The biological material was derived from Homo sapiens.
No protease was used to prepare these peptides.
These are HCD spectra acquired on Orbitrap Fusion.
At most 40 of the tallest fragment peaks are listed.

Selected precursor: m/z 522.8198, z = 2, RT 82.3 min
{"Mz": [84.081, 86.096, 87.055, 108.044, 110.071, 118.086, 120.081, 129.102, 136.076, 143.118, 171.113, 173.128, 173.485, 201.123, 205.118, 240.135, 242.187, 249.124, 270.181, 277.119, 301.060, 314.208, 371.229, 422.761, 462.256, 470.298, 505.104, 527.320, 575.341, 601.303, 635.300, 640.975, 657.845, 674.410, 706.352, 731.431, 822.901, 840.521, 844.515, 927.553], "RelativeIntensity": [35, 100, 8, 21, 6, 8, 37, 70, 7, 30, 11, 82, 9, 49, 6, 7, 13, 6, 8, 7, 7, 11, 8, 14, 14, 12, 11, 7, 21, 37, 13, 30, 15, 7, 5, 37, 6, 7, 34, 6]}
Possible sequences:
- SLLGVLKESV [near certain]
PTMs: none
Chemical formula: C47H85N11O15
Calculated monoisotopic mass: 1043.6227 Da
Precursor error: +2.3 ppm
Matched intensity: 62%
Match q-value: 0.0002
Observed mass: 1043.625 Da
Peak assignments: y1 118.086, y2 205.118, y4 462.256, y5 575.341, y6 674.410, y7 731.431, y8 844.515, y8^2+ 422.761, b2 201.123, b3 314.208, b4 371.229, b5 470.298, b8 840.521, b9 927.553, a2 173.128, int. LG-CO 143.118, int. LG 171.113, int. LK 242.187, int. LGV 270.181, imm(K-NH3) 84.081, imm(L/I) 86.096